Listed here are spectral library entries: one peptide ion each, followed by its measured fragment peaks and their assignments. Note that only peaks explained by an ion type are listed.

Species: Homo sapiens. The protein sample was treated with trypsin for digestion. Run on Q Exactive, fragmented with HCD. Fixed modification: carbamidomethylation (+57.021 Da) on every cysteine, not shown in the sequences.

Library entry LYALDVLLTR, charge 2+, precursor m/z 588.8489
136.075(99) "Imm-Y"
157.133(9) "int(AL-CO)"
175.118(19) "y1"
185.128(6) "int(AL)"
187.107(5) "int(DV-CO)"
199.180(5) "int(LL-CO)"
207.112(7) "int(YA-CO)"
215.101(6) "int(DV)"
227.174(4) "int(LL)"
235.106(6) "int(YA)"
249.159(89) "a2"
276.165(8) "y2"
277.154(57) "b2"
300.156(12) "int(ALD)"
328.185(10) "int(LDV)"
348.191(29) "b3"
372.223(4) "y3-NH3"
389.249(12) "y3"
399.222(5) "int(ALDV)"
461.276(5) "b4"
502.332(17) "y4"
576.301(4) "b5"
601.402(29) "y5"
675.368(4) "b6"
716.428(46) "y6"
829.511(39) "y7"
900.547(100) "y8"
1063.612(14) "y9"
P(correct): 99%

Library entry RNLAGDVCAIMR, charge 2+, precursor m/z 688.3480
112.087(33) "Imm-R-NH3"
133.043(31) "Imm-C(cam)"
157.108(31) "y1-H2O"
158.092(20) "y1-NH3"
175.118(75) "y1"
232.074(11) "int(CA)"
254.124(26) "b2-NH3"
289.131(24) "y2-NH3"
306.157(9) "y2"
331.140(8) "int(VCA)"
345.158(8) "int(CAI)"
610.291(33) "y11^2"
627.318(100) "b6"
679.835(83) "precursor-NH3^2"
726.387(21) "b7"
749.376(57) "y6"
886.416(11) "b8"
921.422(13) "y8"
929.460(24) "a9"
957.453(25) "b9"
992.461(16) "y9"
1042.538(10) "a10"
1070.538(12) "b10"
1105.546(13) "y10"
1173.586(10) "a11"
1201.578(10) "b11"
1202.563(10) "y11-NH3"
1219.582(21) "y11"
P(correct): 99%